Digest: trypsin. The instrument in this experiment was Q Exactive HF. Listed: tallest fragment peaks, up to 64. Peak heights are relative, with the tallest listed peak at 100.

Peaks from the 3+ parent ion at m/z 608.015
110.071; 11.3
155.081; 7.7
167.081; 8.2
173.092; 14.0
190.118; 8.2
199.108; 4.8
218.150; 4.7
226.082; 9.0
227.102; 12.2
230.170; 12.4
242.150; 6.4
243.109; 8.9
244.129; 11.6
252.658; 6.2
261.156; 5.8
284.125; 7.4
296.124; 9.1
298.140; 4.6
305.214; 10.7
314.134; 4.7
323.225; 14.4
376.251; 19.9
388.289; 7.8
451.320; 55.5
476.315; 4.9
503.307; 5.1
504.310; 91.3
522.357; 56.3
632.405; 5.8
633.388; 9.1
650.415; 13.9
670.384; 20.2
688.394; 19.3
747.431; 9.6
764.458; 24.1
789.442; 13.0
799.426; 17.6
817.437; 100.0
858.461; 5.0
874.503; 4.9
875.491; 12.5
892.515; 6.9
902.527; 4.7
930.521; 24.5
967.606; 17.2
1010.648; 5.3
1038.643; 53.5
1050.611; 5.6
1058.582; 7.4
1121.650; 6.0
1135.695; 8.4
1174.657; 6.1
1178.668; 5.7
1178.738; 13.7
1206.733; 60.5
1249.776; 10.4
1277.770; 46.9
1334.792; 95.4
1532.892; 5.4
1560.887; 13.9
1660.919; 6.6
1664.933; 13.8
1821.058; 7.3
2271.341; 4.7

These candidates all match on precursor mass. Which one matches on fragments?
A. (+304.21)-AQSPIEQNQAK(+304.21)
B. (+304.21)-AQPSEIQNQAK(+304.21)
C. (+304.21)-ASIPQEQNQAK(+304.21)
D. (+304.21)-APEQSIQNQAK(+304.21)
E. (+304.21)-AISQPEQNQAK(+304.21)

Answer: B
Matched b and y fragment ions: 10 for A, 12 for B, 8 for C, 10 for D and 8 for E.

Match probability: 0.99
Labelled peaks: 242.150 internal-IQ, 243.109 internal-QN, 296.124 internal-PSE-H2O, 305.214 intact tag, 314.134 internal-PSE, 376.251 b1, 451.320 y1, 476.315 a2, 503.307 y6(2+), 504.310 b2, 522.357 y2, 632.405 y3-H2O, 633.388 y3-NH3, 650.415 y3, 670.384 b4-H2O, 688.394 b4, 747.431 y4-NH3, 764.458 y4, 789.442 a5, 799.426 b5-H2O, 817.437 b5, 875.491 y5-NH3, 892.515 y5, 902.527 a6, 930.521 b6, 1058.582 b7